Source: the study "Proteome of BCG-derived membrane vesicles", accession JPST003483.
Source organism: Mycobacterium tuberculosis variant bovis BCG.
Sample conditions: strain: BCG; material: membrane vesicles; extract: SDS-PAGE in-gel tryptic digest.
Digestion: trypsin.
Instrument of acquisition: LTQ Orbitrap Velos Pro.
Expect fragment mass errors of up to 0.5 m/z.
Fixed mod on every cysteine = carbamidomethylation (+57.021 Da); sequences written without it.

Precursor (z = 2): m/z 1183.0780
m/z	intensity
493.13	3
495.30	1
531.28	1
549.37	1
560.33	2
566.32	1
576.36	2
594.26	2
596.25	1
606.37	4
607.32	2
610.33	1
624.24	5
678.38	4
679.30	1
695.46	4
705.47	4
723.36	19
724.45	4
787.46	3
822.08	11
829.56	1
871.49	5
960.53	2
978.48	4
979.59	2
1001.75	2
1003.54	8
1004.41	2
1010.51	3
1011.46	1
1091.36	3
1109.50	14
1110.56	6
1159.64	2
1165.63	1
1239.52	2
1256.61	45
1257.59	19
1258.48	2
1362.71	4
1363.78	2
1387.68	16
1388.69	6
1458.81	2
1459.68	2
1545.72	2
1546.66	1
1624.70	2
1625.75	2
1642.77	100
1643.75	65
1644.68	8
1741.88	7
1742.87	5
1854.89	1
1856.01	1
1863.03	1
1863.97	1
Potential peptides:
* EYAFLVPSAMPGVSEGQVDNVR (firm)
Chemical formula: C104H161N27O34S | Monoisotopic mass: 2364.1420 Da | Precursor error: -0.2 ppm | Bonds covered: 9 of 21 | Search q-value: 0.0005 | Protein match: UPF0603 protein Rv2345 (Rv2345, P9WFJ5) | Position in protein: 107-128 | Taxon: Mycobacterium tuberculosis
Identified fragments:
  493.13 b4-H2O
  606.37 b5-H2O
  607.32 b5-H2O isotope
  624.24 b5
  695.46 a6
  705.47 b6-H2O
  723.36 b6
  724.45 b6 isotope
  787.46 y7
  822.08 y16++
  871.49 y17++
  978.48 b9
  979.59 b9 isotope
  1003.54 y9
  1004.41 y9 isotope
  1109.50 b10
  1110.56 b10 isotope
  1159.64 y11
  1256.61 y12
  1257.59 y12 isotope
  1362.71 b13
  1363.78 b13 isotope
  1387.68 y13
  1388.69 y13 isotope
  1458.81 y14
  1459.68 y14 isotope
  1545.72 y15
  1546.66 y15 isotope
  1625.75 y16-NH3
  1642.77 y16
  1643.75 y16 isotope
  1741.88 y17
  1742.87 y17 isotope